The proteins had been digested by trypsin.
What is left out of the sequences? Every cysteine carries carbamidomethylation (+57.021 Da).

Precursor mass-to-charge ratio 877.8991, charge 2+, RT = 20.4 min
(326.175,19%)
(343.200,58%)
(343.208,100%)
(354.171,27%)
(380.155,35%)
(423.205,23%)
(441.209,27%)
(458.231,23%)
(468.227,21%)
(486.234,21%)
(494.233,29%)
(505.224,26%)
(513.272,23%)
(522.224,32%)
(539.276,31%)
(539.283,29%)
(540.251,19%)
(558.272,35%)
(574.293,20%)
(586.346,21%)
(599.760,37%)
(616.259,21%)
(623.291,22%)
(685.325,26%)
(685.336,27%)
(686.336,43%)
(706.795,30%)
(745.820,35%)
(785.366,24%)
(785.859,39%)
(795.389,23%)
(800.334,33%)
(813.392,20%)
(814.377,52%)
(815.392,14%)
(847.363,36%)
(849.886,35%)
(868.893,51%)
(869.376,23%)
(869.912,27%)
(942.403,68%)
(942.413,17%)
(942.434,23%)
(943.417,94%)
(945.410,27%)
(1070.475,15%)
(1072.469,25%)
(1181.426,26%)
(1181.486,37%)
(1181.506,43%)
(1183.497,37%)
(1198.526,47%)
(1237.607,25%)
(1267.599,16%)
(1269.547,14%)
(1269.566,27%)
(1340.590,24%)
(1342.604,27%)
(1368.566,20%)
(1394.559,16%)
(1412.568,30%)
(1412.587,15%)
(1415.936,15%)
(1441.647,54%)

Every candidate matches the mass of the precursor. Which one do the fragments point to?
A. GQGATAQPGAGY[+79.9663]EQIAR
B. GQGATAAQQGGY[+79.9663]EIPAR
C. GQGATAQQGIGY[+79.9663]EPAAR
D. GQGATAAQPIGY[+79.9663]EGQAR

B
Matching b and y ions: 5 for A, 13 for B, 5 for C and 9 for D.

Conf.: 0.99
Explained peaks:
343.208 y3
468.227 b6-H2O
486.234 b6
540.251 b7-NH3
599.760 y10++
685.325 b8
785.366 y15++
795.389 b9-H2O
813.392 b9
868.893 prec-H2O++
869.376 prec-NH3++
942.413 y8
1070.475 y9
1181.506 y10-NH3
1198.526 y10
1269.566 y11
1340.590 y12
1394.559 b14-H2O
1412.587 b14
1441.647 y13